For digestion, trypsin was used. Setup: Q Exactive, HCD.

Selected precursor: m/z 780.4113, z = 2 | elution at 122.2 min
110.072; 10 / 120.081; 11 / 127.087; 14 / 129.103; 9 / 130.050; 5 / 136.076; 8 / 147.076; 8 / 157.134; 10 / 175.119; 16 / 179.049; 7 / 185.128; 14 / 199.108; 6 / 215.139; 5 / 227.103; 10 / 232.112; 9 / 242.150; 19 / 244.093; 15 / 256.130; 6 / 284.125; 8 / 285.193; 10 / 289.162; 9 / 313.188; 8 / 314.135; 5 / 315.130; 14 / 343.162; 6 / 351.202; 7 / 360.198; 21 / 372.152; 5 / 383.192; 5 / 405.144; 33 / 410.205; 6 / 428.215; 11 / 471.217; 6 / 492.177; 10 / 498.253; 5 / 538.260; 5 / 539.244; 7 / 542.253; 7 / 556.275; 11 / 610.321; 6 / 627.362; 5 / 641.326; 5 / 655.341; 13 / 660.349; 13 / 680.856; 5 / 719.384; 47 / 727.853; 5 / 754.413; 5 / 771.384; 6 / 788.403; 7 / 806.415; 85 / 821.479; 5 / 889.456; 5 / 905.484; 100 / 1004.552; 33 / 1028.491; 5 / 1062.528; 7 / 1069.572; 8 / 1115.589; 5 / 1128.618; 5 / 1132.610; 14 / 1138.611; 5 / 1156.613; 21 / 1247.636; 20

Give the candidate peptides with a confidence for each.
LAGADQVVSPYVAGGR
Estimated probability: 99%
Not ruled out: -

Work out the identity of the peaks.
905.484 y9
806.415 y8
719.384 y7
1004.552 y10
360.198 y4
1247.636 y12
242.150 b3
175.119 y1
244.093 int DQ
185.128 b2
315.130 int ADQ
1132.610 y11
655.341 b7
428.215 b5
556.275 b6
157.134 a2
285.193 a4
289.162 y3
136.076 Imm-Y
313.188 b4
539.244 b6-NH3
788.403 y8-H2O
410.205 b5-H2O
343.162 int DQV
754.413 b8
1115.589 y11-NH3
538.260 b6-H2O
372.152 int GADQ

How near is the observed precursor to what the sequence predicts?
The mass error is -1.5 ppm, as the calculated m/z is 780.4125.

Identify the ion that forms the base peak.
Ion: y9. m/z: 905.484. Corresponds to the last 9 residues (VSPYVAGGR), charge 1+.